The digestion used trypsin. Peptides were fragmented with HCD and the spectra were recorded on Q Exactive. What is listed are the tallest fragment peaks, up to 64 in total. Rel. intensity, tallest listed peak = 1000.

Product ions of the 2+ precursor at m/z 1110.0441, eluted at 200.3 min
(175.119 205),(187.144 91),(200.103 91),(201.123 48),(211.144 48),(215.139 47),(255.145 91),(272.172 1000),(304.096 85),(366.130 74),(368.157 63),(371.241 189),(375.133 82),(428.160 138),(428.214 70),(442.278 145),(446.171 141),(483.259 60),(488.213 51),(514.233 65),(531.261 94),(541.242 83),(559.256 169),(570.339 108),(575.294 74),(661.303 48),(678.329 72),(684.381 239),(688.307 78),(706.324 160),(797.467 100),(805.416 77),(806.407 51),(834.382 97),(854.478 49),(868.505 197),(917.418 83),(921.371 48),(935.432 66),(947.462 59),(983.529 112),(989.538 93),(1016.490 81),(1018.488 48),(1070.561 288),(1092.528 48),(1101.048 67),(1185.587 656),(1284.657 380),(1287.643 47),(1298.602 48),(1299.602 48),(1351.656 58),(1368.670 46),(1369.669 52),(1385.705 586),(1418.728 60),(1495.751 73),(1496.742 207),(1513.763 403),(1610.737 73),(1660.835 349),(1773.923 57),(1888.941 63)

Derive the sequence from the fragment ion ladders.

The 2+ precursor at m/z 1110.0441 corresponds to a neutral mass of 2218.074 Da.

The y-ion series, read from the C-terminus, with a start of 19.018 (water plus a proton):
y1 175.119: +156.101 = R
y2 272.172: +97.053 = P
y3 371.241: +99.069 = V
y4 442.278: +71.037 = A
y5 570.339: +128.061 = Q
y6 684.381: +114.042 = N
y7 797.467: +113.086 = L/I
y8 868.505: +71.038 = A
y9 983.529: +115.024 = D
y10 1070.561: +87.032 = S
y11 1185.587: +115.026 = D
y12 1284.657: +99.070 = V
y13 1385.705: +101.048 = T
y14 1513.763: +128.058 = Q
y15 1660.835: +147.072 = F
y16 1773.923: +113.088 = L/I
y17 1888.941: +115.018 = a gap consistent with D
From the final y ion to the full peptide (MH+): 330.14 = a gap (residues unknown)

Stepping through the b ions from the N-terminus, beginning from a proton (1.007):
b 200.103: +199.096 = maybe A + Q; order not shown
b 446.171: +246.068 = maybe D + M; order not shown
b 559.256: +113.085 = L/I
b 706.324: +147.068 = F
b 834.382: +128.058 = Q
b 935.432: +101.050 = T

Between the cleavages of b 200.103 and y 1888.941, by the precursor mass: 131.04 = M

These singly charged ions give only part of the sequence: <gap 199.096>M<gap 115.018>LFQTVDSDALNQAVPR. Mass does not tell L from I, so L stands for either.

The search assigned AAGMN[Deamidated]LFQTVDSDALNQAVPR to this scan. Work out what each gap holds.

199.096: AAG, 199.096 by calculation
115.018: N[Deamidated], 115.027 by calculation
The whole peptide comes to 2218.069 Da, against 2218.074 measured.

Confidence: confident, 99%
Assigned peaks: 175.119 -> y1, 272.172 -> y2, 371.241 -> y3, 442.278 -> y4, 570.339 -> y5, 684.381 -> y6, 797.467 -> y7, 868.505 -> y8, 983.529 -> y9, 1070.561 -> y10, 1185.587 -> y11, 1284.657 -> y12, 1385.705 -> y13, 1513.763 -> y14, 1660.835 -> y15, 1773.923 -> y16, 1888.941 -> y17, 200.103 -> b3, 446.171 -> b5, 559.256 -> b6, 706.324 -> b7, 834.382 -> b8, 935.432 -> b9, 255.145 -> y2-NH3, 1368.670 -> y13-NH3, 1495.751 -> y14-H2O, 1496.742 -> y14-NH3, 428.160 -> b5-H2O, 541.242 -> b6-H2O, 688.307 -> b7-H2O, 917.418 -> b9-H2O, 1016.490 -> b10-H2O, 531.261 -> a6, 678.329 -> a7, 1101.048 -> parent-H2O(2+), 201.123 -> internal TV, 304.096 -> internal GMN[Deamidated], 375.133 -> internal AGMN[Deamidated], 1369.669 -> y13-NH3 iso1